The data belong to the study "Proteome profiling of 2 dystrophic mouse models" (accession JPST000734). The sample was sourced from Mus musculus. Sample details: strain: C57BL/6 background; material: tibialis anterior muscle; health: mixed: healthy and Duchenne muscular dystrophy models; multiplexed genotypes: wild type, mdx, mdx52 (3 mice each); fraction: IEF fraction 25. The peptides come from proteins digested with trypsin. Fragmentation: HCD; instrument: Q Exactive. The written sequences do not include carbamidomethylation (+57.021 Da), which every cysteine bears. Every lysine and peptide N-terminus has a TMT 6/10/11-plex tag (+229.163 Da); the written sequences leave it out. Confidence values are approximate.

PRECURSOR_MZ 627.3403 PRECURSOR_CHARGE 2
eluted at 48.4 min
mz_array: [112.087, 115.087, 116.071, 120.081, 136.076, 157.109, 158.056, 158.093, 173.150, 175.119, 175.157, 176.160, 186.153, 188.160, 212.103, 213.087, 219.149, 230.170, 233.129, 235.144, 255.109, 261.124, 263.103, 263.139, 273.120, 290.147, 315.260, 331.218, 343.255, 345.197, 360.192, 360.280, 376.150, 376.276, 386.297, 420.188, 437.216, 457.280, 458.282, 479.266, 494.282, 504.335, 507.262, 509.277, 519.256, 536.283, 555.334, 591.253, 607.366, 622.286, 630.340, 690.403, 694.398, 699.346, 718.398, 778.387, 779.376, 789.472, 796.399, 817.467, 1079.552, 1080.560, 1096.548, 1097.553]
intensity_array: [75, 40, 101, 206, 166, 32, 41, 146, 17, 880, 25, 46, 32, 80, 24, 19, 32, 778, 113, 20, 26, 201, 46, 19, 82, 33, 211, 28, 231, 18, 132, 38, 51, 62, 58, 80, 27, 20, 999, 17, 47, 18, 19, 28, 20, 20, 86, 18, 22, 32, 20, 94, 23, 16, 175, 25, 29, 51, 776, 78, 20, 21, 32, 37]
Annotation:
112.087  immonium R-NH3
120.081  immonium F
136.076  immonium Y
157.109  y1-H2O
158.093  y1-NH3
175.119  y1
213.087  int. DP
230.170  whole tag
233.129  int. PY-CO
235.144  int. YV-CO
261.124  int. PY
263.103  int. FD
263.139  int. YV
273.120  y2-NH3
290.147  y2
315.260  a1
343.255  b1
360.192  int. PYV
376.150  int. DPY
420.188  y3-NH3
437.216  y3
458.282  b2
507.262  int. PYVF
519.256  y4-NH3
536.283  y4
555.334  b3
622.286  int. PYVFD
690.403  a4
699.346  y5
718.398  b4
778.387  y6-H2O
779.376  y6-NH3
789.472  a5
796.399  y6
817.467  b5
1079.552  b7
1080.560  b7 13C
Likeliest peptide: IDPYVFDR
Reliability: confident
Also possible: -
Elemental formula: C56[13C]4H89N12[15N]O16
Calculated monoisotopic mass: 1252.6655 Da
Precursor error: +0.5 ppm
Backbone bonds with an ion: 7 of 7
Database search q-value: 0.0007
From protein: Cytosolic phospholipase A2 (Pla2g4a, P47713)
Location: 606-613
Residues whose order the peaks leave open: none